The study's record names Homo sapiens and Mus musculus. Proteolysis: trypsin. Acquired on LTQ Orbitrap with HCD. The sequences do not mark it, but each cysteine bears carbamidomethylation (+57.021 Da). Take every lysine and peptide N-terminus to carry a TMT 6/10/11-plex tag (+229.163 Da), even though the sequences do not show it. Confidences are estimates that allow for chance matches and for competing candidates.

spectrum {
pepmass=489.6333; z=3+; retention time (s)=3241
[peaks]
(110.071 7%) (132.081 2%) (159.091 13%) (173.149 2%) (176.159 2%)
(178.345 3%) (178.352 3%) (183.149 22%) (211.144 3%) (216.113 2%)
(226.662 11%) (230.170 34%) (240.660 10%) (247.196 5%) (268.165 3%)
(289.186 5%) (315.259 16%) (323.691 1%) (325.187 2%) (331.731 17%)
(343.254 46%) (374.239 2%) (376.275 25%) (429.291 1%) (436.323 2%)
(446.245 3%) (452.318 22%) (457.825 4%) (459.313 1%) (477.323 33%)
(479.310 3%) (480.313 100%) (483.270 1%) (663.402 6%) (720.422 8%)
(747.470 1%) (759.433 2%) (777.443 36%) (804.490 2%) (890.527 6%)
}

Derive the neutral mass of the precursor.
It is 1465.878 Da, since (m/z − 1.00728) × 3 gives that value.

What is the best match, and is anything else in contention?
LHPLGGWTK
How sure: 0.99

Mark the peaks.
{"b2": 480.313, "b1": 343.254, "y5": 777.443, "cleaved tag": 230.170, "y2": 477.323, "y1": 376.275, "a2": 452.318, "internal-PL-28": 183.149, "a1": 315.259, "imm W": 159.091, "b2(2+)": 240.660, "y4": 720.422, "imm H": 110.071, "y6": 890.527, "y3": 663.402, "b3(2+)": 289.186, "internal-PL": 211.144, "internal-PLG": 268.165, "b6": 804.490, "b5(2+)": 374.239, "y5-18": 759.433, "internal-PLGG": 325.187, "y3-17(2+)": 323.691, "b5": 747.470, "y2-18": 459.313}

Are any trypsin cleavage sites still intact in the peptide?
No.

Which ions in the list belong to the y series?
y1, y2, y3, y4, y5 and y6.

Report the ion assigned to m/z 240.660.
Ion b2(2+) is the peak at m/z 240.660: the first 2 residues (LH), charge 2+.

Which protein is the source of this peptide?
Bifunctional 3'-phosphoadenosine 5'-phosphosulfate synthase 1 (PAPSS1, O43252, Homo sapiens), residues 451 to 459 (not unique: other genes encoding it, 4).